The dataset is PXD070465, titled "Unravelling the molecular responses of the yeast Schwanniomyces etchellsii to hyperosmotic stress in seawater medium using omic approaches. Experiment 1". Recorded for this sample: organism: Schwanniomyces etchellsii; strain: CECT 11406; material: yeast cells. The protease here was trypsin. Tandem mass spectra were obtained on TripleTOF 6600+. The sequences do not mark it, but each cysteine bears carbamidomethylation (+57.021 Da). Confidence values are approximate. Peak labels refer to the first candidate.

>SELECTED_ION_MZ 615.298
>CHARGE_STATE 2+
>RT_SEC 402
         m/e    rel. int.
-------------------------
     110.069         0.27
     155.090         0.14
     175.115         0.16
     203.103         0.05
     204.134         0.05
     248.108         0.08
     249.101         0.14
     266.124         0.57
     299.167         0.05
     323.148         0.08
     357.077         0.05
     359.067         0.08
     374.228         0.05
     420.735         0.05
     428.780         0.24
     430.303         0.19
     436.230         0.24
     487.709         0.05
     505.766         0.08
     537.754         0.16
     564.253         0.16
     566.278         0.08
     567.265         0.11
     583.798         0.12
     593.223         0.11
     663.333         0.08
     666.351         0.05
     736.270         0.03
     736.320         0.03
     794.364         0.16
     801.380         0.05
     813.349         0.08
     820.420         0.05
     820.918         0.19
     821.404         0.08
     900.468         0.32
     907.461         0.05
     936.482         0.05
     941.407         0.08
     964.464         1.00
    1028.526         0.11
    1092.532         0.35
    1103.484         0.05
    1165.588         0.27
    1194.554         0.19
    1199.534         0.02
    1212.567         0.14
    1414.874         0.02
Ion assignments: 564.25 y5 | 663.33 y6 | 794.36 y7 | 907.46 y8 | 964.46 y9 | 1092.53 y10 | 266.12 b2 | 323.15 b3 | 436.23 b4 | 567.27 b5 | 666.35 b6 | 900.47 y9-64 | 1028.53 y10-64 | 249.10 b2-17 | 110.07 immonium H
Proposed peptides:
  HQGIMVGM[Oxidation]GQR	secure
Elemental formula: C49H84N18O15S2
Theoretical neutral mass: 1228.5805 Da
Neutral mass: 1228.581 Da
Residues the ladder does not order: G7-R11